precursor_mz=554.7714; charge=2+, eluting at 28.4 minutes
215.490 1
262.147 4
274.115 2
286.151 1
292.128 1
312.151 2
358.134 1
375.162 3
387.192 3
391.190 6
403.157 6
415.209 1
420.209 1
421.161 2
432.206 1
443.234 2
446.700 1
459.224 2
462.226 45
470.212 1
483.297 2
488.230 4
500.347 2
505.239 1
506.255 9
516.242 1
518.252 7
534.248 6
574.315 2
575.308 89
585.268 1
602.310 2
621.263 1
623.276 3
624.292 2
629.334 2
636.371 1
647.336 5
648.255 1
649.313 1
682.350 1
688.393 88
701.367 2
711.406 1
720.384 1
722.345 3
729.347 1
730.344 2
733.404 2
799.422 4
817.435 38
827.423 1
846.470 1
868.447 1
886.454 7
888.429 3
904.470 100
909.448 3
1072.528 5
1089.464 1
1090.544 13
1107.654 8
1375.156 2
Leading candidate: GFSELLAESR
Reliability: 0.90
Lower-ranked matches: none
Elemental formula: C48H77N13O17; Calculated mass: 1107.5560 Da; Error: -25.0 ppm; Share of listed intensity explained: 80%; Cleavages seen: 7 of 9; From protein: PH domain-containing protein (PDIGIT_LOCUS3359, A0A9W4XJ24); Location: 501-510; Precursor neutral mass: 1107.528 Da; Order not shown by the fragments: G1-F2, S9-R10
Peak assignments:
| m/z | ion |
|---|---|
| 262.147 | y2 |
| 274.115 | b3-H2O |
| 292.128 | b3 |
| 391.190 | y3 |
| 403.157 | b4-H2O |
| 421.161 | b4 |
| 462.226 | y4 |
| 506.255 | a5 |
| 516.242 | b5-H2O |
| 534.248 | b5 |
| 575.308 | y5 |
| 629.334 | b6-H2O |
| 647.336 | b6 |
| 688.393 | y6 |
| 799.422 | y7-H2O |
| 817.435 | y7 |
| 886.454 | y8-H2O |
| 904.470 | y8 |

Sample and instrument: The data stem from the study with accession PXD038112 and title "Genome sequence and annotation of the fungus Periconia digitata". Organism of origin: Periconia digitata. Conditions of this sample: strain: Y3 (CNCM I-4278); material: mycelium. The digestion used trypsin. The instrument used was timsTOF Pro.